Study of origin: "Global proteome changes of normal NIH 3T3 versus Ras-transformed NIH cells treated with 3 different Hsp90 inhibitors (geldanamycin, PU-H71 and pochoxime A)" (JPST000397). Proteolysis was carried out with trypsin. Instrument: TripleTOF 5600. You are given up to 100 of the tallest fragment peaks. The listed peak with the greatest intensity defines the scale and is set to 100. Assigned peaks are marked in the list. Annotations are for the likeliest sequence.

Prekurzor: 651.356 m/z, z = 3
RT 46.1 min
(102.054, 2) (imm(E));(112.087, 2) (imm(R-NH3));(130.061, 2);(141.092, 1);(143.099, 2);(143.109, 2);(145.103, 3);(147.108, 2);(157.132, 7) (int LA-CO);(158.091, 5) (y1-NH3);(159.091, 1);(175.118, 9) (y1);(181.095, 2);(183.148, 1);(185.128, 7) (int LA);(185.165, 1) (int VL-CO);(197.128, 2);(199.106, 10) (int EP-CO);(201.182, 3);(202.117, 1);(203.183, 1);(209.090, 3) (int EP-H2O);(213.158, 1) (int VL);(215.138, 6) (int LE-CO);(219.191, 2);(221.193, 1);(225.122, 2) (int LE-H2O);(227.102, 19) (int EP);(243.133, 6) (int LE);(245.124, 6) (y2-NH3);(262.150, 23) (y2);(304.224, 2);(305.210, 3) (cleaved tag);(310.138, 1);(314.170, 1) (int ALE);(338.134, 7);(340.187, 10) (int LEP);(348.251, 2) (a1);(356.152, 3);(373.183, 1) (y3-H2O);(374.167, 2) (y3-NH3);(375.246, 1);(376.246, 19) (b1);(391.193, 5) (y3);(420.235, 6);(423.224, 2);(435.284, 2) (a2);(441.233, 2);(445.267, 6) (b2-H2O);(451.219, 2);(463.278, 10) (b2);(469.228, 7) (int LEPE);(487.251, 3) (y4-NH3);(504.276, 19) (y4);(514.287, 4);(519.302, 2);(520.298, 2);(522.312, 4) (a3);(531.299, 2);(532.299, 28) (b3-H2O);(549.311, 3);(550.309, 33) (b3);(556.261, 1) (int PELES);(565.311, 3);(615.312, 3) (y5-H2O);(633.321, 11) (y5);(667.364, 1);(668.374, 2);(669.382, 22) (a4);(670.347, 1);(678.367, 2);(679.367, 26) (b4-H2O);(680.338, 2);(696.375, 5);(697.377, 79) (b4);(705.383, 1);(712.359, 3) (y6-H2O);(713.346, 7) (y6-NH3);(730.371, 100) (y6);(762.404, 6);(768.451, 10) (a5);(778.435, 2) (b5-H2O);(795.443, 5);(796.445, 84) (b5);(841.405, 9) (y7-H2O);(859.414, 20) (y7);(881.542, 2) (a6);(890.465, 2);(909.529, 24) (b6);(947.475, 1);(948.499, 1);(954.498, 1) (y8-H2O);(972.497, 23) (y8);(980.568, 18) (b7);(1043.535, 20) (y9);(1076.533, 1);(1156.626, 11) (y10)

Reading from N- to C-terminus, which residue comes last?
R = arginine.

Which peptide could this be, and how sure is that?
(+304.21)-ASSFVLALEPELESR
Confidence: confident, 99%